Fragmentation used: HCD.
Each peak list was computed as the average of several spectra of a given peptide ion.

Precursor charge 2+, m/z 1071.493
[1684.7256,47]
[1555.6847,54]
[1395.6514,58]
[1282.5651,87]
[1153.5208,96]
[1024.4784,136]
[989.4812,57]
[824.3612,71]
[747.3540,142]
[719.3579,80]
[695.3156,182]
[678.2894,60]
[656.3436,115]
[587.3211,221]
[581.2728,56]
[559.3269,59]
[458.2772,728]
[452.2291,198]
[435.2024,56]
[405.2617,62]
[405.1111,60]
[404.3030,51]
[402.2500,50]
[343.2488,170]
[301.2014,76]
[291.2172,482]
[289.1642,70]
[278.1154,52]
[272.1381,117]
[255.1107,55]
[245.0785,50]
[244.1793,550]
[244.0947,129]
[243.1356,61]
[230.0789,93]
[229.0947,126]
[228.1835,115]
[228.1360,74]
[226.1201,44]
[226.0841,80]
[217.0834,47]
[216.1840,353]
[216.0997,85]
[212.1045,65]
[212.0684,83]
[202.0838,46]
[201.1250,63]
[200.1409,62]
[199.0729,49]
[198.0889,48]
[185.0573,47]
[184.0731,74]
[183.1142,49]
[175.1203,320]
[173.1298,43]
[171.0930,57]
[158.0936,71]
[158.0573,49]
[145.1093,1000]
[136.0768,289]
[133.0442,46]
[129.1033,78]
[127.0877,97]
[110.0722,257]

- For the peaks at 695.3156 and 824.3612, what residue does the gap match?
  Subtraction gives 129.0456, which matches the residue mass of glutamate (E) (129.0426).

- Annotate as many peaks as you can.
  y(1) +R = 175.1203; y(2) +N = 289.1642; y(3) +Y = 452.2291; y(4) +E = 581.2728; y(5) +N = 695.3156; y(6) +E = 824.3612; y(8) +SI = 1024.4784; y(9) +E = 1153.5208; y(10) +E = 1282.5651; y(11) +L = 1395.6514; y(12) +C[Carbamidomethyl] = 1555.6847; y(13) +E = 1684.7256; b(1) +[iTRAQ4plex]-V = 244.1793; b(2) +V = 343.2488; b(3) +D = 458.2772; b(4) +E = 587.3211; b(5) +C[Carbamidomethyl] = 747.3540; b(7) +LE = 989.4812; y(1)-17 = 158.0936; y(2)-17 = 272.1381; y(3)-17 = 435.2024; y(5)-17 = 678.2894; a(1) = 216.1840; a(4) = 559.3269; a(5) = 719.3579; internal SI-28 = 173.1298; internal SI-18 = 183.1142; internal ES-18 = 199.0729; internal SI = 201.1250; internal EN-28 = 216.0997; internal ES = 217.0834; internal EN-18 = 226.0841; internal LE = 243.1356; internal EN = 244.0947; internal DE = 245.0785; internal YN = 278.1154; internal DEC[Carbamidomethyl] = 405.1111; imm. C(cam) = 133.0442; imm. Y = 136.0768; cleaved tag = 145.1093

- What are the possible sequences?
  [iTRAQ4plex]-VVDEC[Carbamidomethyl]LEESIENEYNR
Certainty: 99%

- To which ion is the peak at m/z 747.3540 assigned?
  The identity of the m/z 747.3540 peak is b(5): the first 5 residues (VVDEC), charge 1+.